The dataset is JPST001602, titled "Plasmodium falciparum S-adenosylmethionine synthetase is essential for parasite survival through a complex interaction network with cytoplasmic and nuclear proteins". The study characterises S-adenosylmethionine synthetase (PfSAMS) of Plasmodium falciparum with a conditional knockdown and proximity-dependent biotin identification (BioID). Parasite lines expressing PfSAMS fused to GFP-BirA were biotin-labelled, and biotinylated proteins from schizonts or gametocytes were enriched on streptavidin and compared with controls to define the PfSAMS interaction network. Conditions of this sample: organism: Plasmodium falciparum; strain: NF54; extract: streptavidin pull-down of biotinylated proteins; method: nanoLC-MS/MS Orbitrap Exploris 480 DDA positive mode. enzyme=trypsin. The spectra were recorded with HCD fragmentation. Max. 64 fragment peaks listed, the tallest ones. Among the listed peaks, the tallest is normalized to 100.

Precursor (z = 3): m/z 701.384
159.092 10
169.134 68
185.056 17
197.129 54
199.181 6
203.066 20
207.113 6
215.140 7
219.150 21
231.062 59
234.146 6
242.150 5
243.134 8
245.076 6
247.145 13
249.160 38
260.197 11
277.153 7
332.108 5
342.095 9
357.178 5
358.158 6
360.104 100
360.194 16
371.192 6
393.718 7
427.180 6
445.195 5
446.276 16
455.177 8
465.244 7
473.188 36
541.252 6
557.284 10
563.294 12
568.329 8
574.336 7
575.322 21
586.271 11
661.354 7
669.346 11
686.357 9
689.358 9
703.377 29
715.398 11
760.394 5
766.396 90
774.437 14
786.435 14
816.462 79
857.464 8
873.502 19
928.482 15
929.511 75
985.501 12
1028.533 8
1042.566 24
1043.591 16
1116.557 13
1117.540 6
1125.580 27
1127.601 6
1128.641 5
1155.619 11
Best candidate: HVLAFFAASDGIVLENLASK (confidence 0.90)
Modifications: none
Molecular formula: C97H152N24O28
Cleavages seen: 10 of 19
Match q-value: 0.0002
Stretches of unproven order: H1-F5, S9-D10, E15-A18, S19-K20
Peak assignments: [(234.146, "y2"), (393.718, "b7(2+)"), (568.329, "b5"), (661.354, "y6"), (715.398, "b6"), (774.437, "y7"), (786.435, "b7"), (857.464, "b8"), (873.502, "y8"), (1043.591, "y10"), (1116.557, "b11")]
Probable second peptide in the scan: DDELLLQEWLK/2 at m/z 701.37, with b2 231.062, y2 260.197, b3 360.104, y3 446.276, b4 473.188, y4 575.322, b5 586.271, y5 703.377, y6 816.462